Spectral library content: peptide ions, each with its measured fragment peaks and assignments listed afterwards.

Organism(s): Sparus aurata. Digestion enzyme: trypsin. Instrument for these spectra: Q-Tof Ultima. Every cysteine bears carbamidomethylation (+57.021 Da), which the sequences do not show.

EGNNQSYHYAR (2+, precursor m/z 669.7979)
175.126 | 9 (y1) / 246.161 | 24 (y2) / 283.110 | 18 (b3-H2O) / 301.136 | 15 (int. YH) / 334.124 | 10 /
352.139 | 14 / 370.153 | 11 / 380.127 | 19 / 388.170 | 8 (int. SYH) / 392.198 | 9 /
397.158 | 17 (b4-H2O) / 409.229 | 62 (y3) / 415.156 | 7 / 454.211 | 9 / 464.180 | 7 /
491.209 | 11 / 529.274 | 10 / 533.203 | 7 / 546.293 | 74 (y4) / 577.219 | 7 /
578.201 | 8 / 622.281 | 8 / 709.361 | 56 (y5) / 779.371 | 12 (y6-NH3) / 796.394 | 100 (y6) /
806.395 | 7 / 889.406 | 12 / 906.443 | 14 (y7-H2O) / 907.435 | 17 (y7-NH3) / 924.460 | 28 (y7) /
934.443 | 8 / 1003.448 | 8 / 1004.442 | 8 / 1021.471 | 17 (y8-NH3) / 1031.421 | 7 /
1038.504 | 21 (y8) / 1209.572 | 7 (y10) / 1223.519 | 7 / 1286.538 | 8 / 1303.538 | 15
Certainty: 0.99